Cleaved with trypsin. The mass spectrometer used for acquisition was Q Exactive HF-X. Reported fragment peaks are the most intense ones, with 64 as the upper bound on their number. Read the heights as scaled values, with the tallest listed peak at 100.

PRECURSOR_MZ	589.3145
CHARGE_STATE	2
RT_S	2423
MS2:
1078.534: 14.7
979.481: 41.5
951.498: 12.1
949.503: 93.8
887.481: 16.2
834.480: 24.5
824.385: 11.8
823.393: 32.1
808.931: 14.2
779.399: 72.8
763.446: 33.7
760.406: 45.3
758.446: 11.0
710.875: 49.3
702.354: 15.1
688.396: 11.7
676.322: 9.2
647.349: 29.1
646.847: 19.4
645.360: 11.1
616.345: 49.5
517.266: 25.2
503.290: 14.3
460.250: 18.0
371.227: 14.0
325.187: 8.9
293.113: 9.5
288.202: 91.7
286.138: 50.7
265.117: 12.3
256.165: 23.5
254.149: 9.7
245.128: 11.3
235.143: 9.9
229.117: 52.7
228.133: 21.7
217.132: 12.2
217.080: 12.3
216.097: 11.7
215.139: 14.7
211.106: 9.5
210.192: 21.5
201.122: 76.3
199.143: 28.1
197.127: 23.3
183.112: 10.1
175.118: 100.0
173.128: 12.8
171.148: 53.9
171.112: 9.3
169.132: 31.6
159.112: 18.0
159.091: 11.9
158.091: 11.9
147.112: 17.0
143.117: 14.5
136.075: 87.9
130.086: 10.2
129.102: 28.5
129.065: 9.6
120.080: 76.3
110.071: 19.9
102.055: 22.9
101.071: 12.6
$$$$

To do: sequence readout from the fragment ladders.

With m/z 589.3145 and charge 2+, the precursor has a neutral mass of 1176.614 Da.

The y ions, taken from the C-terminus, build up from water plus a proton (19.018):
y1 175.118: +156.100 = R
y2 288.202: +113.084 = L/I
y4 460.250: +172.048 = a gap consistent with D + G
y6 676.322: +216.072 = a gap consistent with D + T, or E + S
y7 823.393: +147.071 = F
y? 979.481: +156.088 = a gap consistent with R, or G + V
The gap from the last y ion to the whole peptide (MH+) is 198.14, which corresponds to maybe V + V

b fragments, read from the N-terminus, starting with one proton (1.007):
b2 199.143: +198.136 = maybe V + V
b3 256.165: +57.022 = G

Between the cleavages of b 256.165 and y 823.393, by the precursor mass: 99.07 = V

That gives [198.136]GVF[216.072][172.048]LR; these steps do not settle the rest. Mass does not tell L from I, so L stands for either.

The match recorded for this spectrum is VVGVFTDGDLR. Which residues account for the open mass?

198.136: VV, 198.137 by calculation
216.072: TD, 216.075 by calculation
172.048: GD, 172.048 by calculation
Peptide mass: 1176.614 Da (calculated).

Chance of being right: 99%
Marked peaks: 175.118 y1, 288.202 y2, 460.250 y4, 676.322 y6, 823.393 y7, 979.481 y9, 199.143 b2, 256.165 b3, 158.091 y1-NH3, 171.148 a2, 286.138 int. GDL, 120.080 immonium F